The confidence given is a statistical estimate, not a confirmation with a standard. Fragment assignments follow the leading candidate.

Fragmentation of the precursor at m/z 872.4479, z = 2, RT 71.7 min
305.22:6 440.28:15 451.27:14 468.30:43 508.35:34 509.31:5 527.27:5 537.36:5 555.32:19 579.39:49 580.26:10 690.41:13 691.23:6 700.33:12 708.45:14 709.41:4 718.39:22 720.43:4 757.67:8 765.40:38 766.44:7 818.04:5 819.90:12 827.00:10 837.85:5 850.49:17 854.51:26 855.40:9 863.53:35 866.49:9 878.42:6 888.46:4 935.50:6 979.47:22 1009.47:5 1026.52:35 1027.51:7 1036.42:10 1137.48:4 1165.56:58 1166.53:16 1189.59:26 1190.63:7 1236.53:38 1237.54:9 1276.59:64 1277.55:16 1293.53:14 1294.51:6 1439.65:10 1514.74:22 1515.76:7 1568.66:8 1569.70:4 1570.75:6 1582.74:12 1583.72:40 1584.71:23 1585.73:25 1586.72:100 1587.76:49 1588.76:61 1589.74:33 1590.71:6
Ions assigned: 451.27 -> y_1 +K[TMTpro], 508.35 -> y_2 +G, 579.39 -> y_3 +A, 708.45 -> y_4 +E, 765.40 -> y_5 +G, 866.49 -> y_6 +T, 1026.52 -> y_7 +C[Carbamidomethyl], 1189.59 -> y_8 +Y, 1276.59 -> y_9 +S, 468.30 -> b_1 +[TMTpro]-Y, 555.32 -> b_2 +S, 718.39 -> b_3 +Y, 878.42 -> b_4 +C[Carbamidomethyl], 979.47 -> b_5 +T, 1036.42 -> b_6 +G, 1165.56 -> b_7 +E, 1236.53 -> b_8 +A, 1293.53 -> b_9 +G, 1009.47 -> y_7-NH3, 537.36 -> b_2-H2O, 700.33 -> b_3-H2O, 440.28 -> a_1, 527.27 -> a_2, 690.41 -> a_3, 850.49 -> a_4, 1137.48 -> a_7, 863.53 -> parent-H2O^2+, 509.31 -> y_2 iso1, 580.26 -> y_3 iso1, 709.41 -> y_4 iso1, 766.44 -> y_5 iso1, 1027.51 -> y_7 iso1, 1166.53 -> b_7 iso1, 1190.63 -> y_8 iso1, 1237.54 -> b_8 iso1, 1277.55 -> y_9 iso1, 1294.51 -> b_9 iso1
Hits:
* [TMTpro]-YSYC[Carbamidomethyl]TGEAGK[TMTpro] | very strong, 99%
Chemical formula: C64[13C]14H120N14[15N]4O24S; Monoisotopic mass: 1742.8795 Da; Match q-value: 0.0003; Organism: Homo sapiens; Observed mass: 1742.881 Da; Stretches of unproven order: none

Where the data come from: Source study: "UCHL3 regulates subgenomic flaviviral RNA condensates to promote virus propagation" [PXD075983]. The sample comes from Homo sapiens. Sample conditions: strain: HEK293; material: streptavidin pulldown of cell lysate; extract: biotinylated proteins (BASU proximity labelling, streptavidin enrichment); mixed conditions: ZIKV sfRNA-BoxB or control RNA motif, Zika virus or mock infection. The enzyme used for digestion was trypsin. Instrument and fragmentation method: Q Exactive HF, CID. Fragment tolerance: 0.5 m/z.